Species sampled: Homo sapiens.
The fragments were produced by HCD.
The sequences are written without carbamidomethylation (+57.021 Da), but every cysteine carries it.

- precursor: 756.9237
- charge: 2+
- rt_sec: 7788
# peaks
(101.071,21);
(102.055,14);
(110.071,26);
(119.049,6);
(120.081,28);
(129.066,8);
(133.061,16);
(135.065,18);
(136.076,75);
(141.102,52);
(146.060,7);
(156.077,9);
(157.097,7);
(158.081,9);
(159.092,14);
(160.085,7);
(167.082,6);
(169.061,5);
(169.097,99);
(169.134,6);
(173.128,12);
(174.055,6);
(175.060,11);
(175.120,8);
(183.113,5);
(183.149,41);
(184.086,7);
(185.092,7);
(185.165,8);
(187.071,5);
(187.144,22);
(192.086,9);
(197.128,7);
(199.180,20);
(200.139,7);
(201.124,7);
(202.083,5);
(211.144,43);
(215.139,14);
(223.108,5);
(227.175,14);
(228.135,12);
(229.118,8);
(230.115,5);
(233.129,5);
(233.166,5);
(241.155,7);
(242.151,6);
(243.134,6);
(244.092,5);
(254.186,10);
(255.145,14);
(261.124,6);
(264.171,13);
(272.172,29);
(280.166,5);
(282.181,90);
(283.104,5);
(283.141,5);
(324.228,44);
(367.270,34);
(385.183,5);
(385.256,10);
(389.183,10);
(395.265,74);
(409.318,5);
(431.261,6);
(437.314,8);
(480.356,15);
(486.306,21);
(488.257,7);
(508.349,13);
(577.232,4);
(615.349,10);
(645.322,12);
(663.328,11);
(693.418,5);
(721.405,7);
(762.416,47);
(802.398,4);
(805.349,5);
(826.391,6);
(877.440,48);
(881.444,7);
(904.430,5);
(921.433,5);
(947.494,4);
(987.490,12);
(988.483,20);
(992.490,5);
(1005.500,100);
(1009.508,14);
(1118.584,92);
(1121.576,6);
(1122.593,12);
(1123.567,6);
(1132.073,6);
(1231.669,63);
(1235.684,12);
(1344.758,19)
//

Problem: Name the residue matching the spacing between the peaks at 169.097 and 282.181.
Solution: Between the peaks lies a gap of 113.084, matching leucine or isoleucine (L/I), for which the residue mass is 113.084.

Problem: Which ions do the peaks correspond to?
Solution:
  175.120 y1 +R
  272.172 y2 +P
  385.256 y3 +L
  486.306 y4 +T
  615.349 y5 +E
  762.416 y6 +F
  877.440 y7 +D
  1005.500 y8 +Q
  1118.584 y9 +I
  1231.669 y10 +L
  1344.758 y11 +I
  721.405 y12++ +P
  169.097 b2 +AP
  282.181 b3 +I
  395.265 b4 +L
  508.349 b5 +I
  255.145 y2-NH3
  987.490 y8-H2O
  264.171 b3-H2O
  141.102 a2
  254.186 a3
  367.270 a4
  480.356 a5
  183.149 internal PI-CO
  187.144 internal TL-CO
  197.128 internal TL-H2O
  199.180 internal IL-CO
  211.144 internal PI
  215.139 internal TL
  227.175 internal IL
  242.151 internal IQ
  244.092 internal QD
  324.228 internal PIL
  437.314 internal PILI
  101.071 Imm-Q
  102.055 Imm-E
  120.081 Imm-F

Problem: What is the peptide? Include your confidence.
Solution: APILIQDFETLPR
Estimated confidence: confident
Runners-up: none in contention

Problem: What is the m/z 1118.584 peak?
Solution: Identity of m/z 1118.584: y9 - the last 9 residues (IQDFETLPR), charge 1+.

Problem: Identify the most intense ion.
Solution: The peak at m/z 1005.500 belongs to y8, i.e. the last 8 residues (QDFETLPR), charge 1+.

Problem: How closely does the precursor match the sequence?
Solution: The error is -1.3 ppm, given a calculated m/z of 756.9247.

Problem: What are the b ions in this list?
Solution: b2, b3, b4 and b5.